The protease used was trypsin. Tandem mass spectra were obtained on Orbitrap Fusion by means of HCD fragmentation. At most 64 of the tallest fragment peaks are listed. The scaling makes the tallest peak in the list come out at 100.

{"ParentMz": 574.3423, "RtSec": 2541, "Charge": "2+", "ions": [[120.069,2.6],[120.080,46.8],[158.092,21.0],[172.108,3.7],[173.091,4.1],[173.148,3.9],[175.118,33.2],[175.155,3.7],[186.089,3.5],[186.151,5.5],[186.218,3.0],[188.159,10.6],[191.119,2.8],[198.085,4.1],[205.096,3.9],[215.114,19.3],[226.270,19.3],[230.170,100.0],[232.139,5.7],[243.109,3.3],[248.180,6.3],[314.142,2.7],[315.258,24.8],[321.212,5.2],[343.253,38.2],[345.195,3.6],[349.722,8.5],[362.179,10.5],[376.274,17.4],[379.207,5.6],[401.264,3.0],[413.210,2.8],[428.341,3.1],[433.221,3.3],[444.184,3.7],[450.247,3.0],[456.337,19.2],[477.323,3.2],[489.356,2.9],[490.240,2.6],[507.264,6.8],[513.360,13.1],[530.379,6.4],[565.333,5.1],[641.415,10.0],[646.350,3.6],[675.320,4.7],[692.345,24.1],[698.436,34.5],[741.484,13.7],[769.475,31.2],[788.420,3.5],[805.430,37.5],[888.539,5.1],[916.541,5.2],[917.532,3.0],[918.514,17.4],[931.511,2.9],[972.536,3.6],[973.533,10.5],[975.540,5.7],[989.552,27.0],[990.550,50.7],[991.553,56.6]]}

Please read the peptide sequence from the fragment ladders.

The 2+ precursor at m/z 574.3423 corresponds to a neutral mass of 1146.670 Da.

y series, read from the C-terminus, starting from water plus a proton (19.018):
y1 175.118: +156.100 = R
y2 232.139: +57.021 = G
y3 379.207: +147.068 = F
y4 450.247: +71.040 = A
y5 507.264: +57.017 = G
y7 692.345: +185.081 = a gap that fits A + N, or G + Q (order open)
y8 805.430: +113.085 = L/I
Mass difference, last y ion to MH+: 342.25 = L/I with the terminal +229.16

b series from the N-terminal end, starting value H+ (1.007):
b1 343.253: +342.246 = L/I with the terminal +229.16
b2 456.337: +113.084 = L/I
b3 513.360: +57.023 = G
b4 641.415: +128.055 = Q
b5 698.436: +57.021 = G
b6 769.475: +71.039 = A
b7 916.541: +147.066 = F
The whole peptide (MH+ - H2O) lies 213.13 above the last b ion, matching a gap that fits G + R, or N + V (order open)

[TMT6plex]-LLGQGAFGR, calculated mass 1146.671 Da, is the peptide that was matched. Caveat: nothing in these steps tells L from I.

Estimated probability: 99%
Assignments: 175.12 is y_1, 232.14 is y_2, 379.21 is y_3, 450.25 is y_4, 507.26 is y_5, 692.35 is y_7, 805.43 is y_8, 343.25 is b_1, 456.34 is b_2, 513.36 is b_3, 641.42 is b_4, 698.44 is b_5, 769.48 is b_6, 916.54 is b_7, 158.09 is y_1-NH3, 215.11 is y_2-NH3, 362.18 is y_3-NH3, 433.22 is y_4-NH3, 490.24 is y_5-NH3, 675.32 is y_7-NH3, 315.26 is a_1, 428.34 is a_2, 741.48 is a_6, 565.33 is p-H2O 2+, 205.10 is internal FG, 243.11 is internal GQG, 314.14 is internal GQGA, 120.08 is immonium F, 230.17 is intact tag